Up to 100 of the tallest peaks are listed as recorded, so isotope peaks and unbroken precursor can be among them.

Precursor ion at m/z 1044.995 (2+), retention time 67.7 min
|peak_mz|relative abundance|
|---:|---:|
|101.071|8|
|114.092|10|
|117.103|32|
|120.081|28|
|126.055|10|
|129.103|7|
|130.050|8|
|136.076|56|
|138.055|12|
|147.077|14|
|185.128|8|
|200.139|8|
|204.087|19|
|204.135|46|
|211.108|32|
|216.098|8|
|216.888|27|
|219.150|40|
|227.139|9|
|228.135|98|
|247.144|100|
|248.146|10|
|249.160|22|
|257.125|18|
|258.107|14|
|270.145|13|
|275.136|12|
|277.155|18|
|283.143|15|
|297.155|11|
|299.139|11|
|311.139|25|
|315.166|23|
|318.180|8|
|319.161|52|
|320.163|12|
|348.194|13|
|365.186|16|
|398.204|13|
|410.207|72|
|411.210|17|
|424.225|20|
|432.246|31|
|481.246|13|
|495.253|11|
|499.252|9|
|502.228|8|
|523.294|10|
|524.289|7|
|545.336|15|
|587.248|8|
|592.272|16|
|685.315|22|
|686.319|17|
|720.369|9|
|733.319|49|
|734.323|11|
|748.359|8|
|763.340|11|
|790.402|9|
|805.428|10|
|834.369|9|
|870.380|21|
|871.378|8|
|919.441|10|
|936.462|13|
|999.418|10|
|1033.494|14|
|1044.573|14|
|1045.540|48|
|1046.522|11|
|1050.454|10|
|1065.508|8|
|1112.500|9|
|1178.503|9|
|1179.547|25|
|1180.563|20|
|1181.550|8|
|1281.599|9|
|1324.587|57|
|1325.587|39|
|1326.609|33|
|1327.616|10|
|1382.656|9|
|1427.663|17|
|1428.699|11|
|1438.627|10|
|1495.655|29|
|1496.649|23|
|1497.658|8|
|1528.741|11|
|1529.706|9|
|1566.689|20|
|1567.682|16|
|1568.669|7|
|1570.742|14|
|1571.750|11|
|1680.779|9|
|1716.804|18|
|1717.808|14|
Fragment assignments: 101.071 = imm. Q, 120.081 = imm. F, 130.050 = y1-NH3, 136.076 = imm. Y, 147.077 = y1, 219.150 = a2, 247.144 = b2, 248.146 = b2 isotope, 257.125 = y2-H2O, 258.107 = y2-NH3, 275.136 = y2, 348.194 = int(YLA), 410.207 = b3, 411.210 = b3 isotope, 424.225 = int(FYL), 523.294 = b4, 587.248 = int(PETMQ), 592.272 = int(PDIEH), 733.319 = y6, 734.323 = y6 isotope, 748.359 = b7-NH3, 870.380 = y7, 871.378 = y7 isotope, 999.418 = y8, 1112.500 = y9, 1324.587 = y11, 1325.587 = y11 isotope, 1438.627 = y12, 1495.655 = y13, 1496.649 = y13 isotope, 1497.658 = y13 2nd isotope, 1566.689 = y14, 1567.682 = y14 isotope
Best hit: VFYLAGNPDIEHPETMQQ
Assignment confidence: secure
Alternatives: none found
Mods: none
Formula: C93H137N23O30S
Bond coverage: 12 of 17
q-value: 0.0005
Cleavage: one end was not made by the enzyme
Order not fixed by the main ion series: V1-F2, P8-D9, P13-M16

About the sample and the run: Digestion was done with trypsin. The data were collected using HCD fragmentation.